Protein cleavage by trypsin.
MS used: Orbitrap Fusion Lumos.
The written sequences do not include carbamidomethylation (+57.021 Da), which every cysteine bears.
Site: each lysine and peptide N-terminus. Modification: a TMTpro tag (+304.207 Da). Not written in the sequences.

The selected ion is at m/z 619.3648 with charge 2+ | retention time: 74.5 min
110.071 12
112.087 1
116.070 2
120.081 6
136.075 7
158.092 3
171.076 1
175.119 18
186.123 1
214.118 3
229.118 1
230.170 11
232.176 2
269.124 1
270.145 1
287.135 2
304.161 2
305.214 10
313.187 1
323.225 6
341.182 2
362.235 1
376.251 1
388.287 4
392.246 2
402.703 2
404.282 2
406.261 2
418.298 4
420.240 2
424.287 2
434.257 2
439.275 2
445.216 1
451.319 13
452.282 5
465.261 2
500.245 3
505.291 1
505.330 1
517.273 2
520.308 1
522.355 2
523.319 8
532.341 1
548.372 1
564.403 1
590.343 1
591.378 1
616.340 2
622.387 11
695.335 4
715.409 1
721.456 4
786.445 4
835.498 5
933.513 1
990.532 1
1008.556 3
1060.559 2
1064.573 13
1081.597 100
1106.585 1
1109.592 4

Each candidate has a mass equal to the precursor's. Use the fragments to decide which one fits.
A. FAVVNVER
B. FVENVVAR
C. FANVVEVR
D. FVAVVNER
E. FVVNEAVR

A
The counts of b and y ions that match are 11 for A, 3 for B, 6 for C, 8 for D and 3 for E.

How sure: 99%
Assignments:
- 112.087: imm(R-NH3)
- 120.081: imm(F)
- 158.092: y1-NH3
- 175.119: y1
- 287.135: y2-NH3
- 304.161: y2
- 305.214: tag ion
- 313.187: VVN internal
- 424.287: a1
- 452.282: b1
- 500.245: y4-NH3
- 517.273: y4
- 523.319: b2
- 616.340: y5
- 622.387: b3
- 715.409: y6
- 721.456: b4
- 786.445: y7
- 835.498: b5